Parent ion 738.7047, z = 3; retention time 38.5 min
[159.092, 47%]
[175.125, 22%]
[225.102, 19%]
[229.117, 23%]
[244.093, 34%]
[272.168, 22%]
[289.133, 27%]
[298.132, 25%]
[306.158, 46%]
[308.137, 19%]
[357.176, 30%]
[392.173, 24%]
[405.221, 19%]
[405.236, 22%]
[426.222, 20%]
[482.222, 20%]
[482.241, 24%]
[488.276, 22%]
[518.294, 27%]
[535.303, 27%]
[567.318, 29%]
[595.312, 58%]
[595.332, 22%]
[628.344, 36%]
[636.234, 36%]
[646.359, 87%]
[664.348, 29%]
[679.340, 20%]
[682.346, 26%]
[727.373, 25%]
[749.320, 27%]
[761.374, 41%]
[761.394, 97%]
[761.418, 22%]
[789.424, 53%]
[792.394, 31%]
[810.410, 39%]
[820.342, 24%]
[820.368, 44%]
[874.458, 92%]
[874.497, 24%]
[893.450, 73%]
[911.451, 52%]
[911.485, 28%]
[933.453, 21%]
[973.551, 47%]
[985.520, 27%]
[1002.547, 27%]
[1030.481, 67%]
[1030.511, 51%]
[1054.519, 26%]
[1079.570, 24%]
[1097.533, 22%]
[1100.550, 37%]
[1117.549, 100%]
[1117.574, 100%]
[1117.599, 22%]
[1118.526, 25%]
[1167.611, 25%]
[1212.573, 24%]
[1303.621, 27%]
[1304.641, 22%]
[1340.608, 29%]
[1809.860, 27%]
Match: HSTVGLSQTWDQLDQLVMR
Probability: 0.99
Mass error: +1.1 ppm
Share of listed intensity explained: 51%
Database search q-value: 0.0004
Precursor neutral mass: 2213.092 Da
Order not fixed by the main ion series: H1-S2, T3-G5, Q15-L16, M18-R19
Assigned peaks: 159.092 imm W | 225.102 b2 | 229.117 internal LD | 244.093 internal DQ | 289.133 y2-17 | 306.158 y2 | 308.137 b3-18 | 357.176 internal DQL | 405.221 y3 | 482.241 b5 | 595.312 b6 | 646.359 y5 | 664.348 b7-18 | 682.346 b7 | 761.394 y6 | 792.394 b8-18 | 810.410 b8 | 874.497 y7 | 893.450 b9-18 | 911.451 b9 | 985.520 y8-17 | 1002.547 y8 | 1030.511 y18-17(2+) | 1097.533 b10 | 1100.550 y9-17 | 1117.574 y9 | 1212.573 b11 | 1303.621 y10 | 1340.608 b12 | 1809.860 b16

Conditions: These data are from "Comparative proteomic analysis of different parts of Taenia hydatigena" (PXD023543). The sample comes from Taenia hydatigena. Digestion protease: trypsin. Measured on TripleTOF 5600.